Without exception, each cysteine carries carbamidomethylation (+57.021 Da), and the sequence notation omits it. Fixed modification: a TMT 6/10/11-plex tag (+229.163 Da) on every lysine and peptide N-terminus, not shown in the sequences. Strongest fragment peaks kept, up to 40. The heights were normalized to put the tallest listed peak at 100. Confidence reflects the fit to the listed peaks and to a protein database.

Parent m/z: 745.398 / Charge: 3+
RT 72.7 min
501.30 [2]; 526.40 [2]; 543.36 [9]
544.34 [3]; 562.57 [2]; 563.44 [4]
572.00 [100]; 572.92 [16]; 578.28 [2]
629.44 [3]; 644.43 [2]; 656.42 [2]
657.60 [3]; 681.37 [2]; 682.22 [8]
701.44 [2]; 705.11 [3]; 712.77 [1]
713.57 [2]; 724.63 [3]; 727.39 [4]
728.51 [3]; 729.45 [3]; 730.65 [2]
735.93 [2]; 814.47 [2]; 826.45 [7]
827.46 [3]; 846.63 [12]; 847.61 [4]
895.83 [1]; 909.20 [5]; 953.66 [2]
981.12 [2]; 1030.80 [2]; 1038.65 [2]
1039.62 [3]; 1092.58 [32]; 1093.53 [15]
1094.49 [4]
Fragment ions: {"y8": 826.45, "y10++": 572.00, "y11++": 629.44, "b4": 656.42, "b5": 727.39, "b6": 814.47, "b8": 1092.58, "y5 or b3": 543.36, "y15++ or b13++": 846.63, "y8 isotope": 827.46, "b8 isotope": 1093.53}
Candidate sequences: {"VVDIASYN[+0.9840]CRPGEVIGVR": "firm"}
PTMs: deamidation on N8
Elemental formula: C94[13C]4H161N26[15N]O30S
Calculated mass: 2233.1728 Da
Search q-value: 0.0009
Source protein: Small ribosomal subunit protein uS4 (rpsD, Q31N52)
Location: 123-140
Taxon: Synechococcus elongatus
Measured neutral mass: 2233.172 Da

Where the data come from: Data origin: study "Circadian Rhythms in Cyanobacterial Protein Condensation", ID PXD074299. The origin of the sample is Synechococcus elongatus PCC 7942 = FACHB-805. Sample conditions: strain: PCC 7942; time: dawn; extract: insoluble pellet fraction. Peptides were produced with trypsin as the protease. Instrument: Orbitrap Fusion Lumos, CID. Expect fragment mass errors of up to 0.5 m/z.